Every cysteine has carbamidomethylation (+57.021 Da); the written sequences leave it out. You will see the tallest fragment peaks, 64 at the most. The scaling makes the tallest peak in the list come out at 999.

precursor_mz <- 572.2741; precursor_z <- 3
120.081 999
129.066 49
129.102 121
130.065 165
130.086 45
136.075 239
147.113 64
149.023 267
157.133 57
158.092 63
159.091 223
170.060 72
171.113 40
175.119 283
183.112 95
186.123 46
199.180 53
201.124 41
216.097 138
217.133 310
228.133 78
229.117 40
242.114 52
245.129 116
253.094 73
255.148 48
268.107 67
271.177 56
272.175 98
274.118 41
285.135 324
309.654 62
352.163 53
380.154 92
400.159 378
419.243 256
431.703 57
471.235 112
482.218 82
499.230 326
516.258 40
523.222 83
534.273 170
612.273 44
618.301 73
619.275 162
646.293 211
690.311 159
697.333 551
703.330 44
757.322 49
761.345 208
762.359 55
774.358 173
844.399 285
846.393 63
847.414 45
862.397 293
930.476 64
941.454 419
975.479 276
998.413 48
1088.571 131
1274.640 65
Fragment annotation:
ion	m/z
imm(F)	120.081
imm(Y)	136.075
y1-NH3	158.092
y1	175.119
int(PF-CO)	217.133
int(PF)	245.129
int(HD)	253.094
y2-NH3	271.177
b2	285.135
int(HDV)	352.163
b3	400.159
y3	419.243
y7^2	471.235
b4	499.230
y4-H2O	516.258
int(PFYD)	523.222
y4	534.273
a5	618.301
b5	646.293
y5	697.333
b6-NH3	757.322
b6	774.358
y6	844.399
y7	941.454
Assignment: FHDVFQPFYDMIR - 0.99
Elemental formula: C82H111N19O20S
Error: +1.8 ppm
Observed mass: 1713.800 Da
Termini: one end was not made by the enzyme
Order taken from the database: F1-H2, M11-I12

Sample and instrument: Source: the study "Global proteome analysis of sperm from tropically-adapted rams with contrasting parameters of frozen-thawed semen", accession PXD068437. Material from Ovis aries was analysed. Label-free shotgun proteomics of sperm from tropically adapted hair rams classified as high or low semen freezability based on the loss of post-thaw motility. Each ram contributed two pooled sperm samples, from odd- and even-numbered collection days, each run in technical duplicate. The aim was to find proteins linked to sperm cryotolerance. Proteolysis: trypsin. MS used: Q Exactive Plus.